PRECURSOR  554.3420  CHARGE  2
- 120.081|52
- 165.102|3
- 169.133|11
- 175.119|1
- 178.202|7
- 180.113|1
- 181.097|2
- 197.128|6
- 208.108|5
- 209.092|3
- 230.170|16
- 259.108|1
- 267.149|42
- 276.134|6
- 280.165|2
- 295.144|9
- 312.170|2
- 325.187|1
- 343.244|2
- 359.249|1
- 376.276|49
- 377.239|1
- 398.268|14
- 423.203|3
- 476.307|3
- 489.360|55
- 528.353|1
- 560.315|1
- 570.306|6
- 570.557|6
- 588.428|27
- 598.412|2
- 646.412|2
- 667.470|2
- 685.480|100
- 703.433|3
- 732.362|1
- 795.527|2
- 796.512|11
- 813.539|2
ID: FQFIVPK[+229.1629] - 0.50
Precursor neutral mass: 1106.669 Da
Peak annotations:
685.48 y(4)
120.08 immonium F
376.28 y(1)
230.17 tag ion
169.13 int(VP-CO)
197.13 int(VP)
276.13 b(2)
423.20 b(3)
343.24 y(4)^2
667.47 y(4)-H2O
259.11 b(2)-NH3
359.25 y(1)-NH3

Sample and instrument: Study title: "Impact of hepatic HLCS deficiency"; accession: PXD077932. Sample species: Mus musculus. Recorded for this sample: run type: fraction series; material: liver; genotype: Hlcs floxed; time: 24 h fasted; tmt mix: eGFP-injected control and iCre-injected Hlcs liver knockout; fraction: 10. Enzyme used for proteolysis: trypsin. MS instrument: Orbitrap Fusion Lumos | fragmentation: HCD.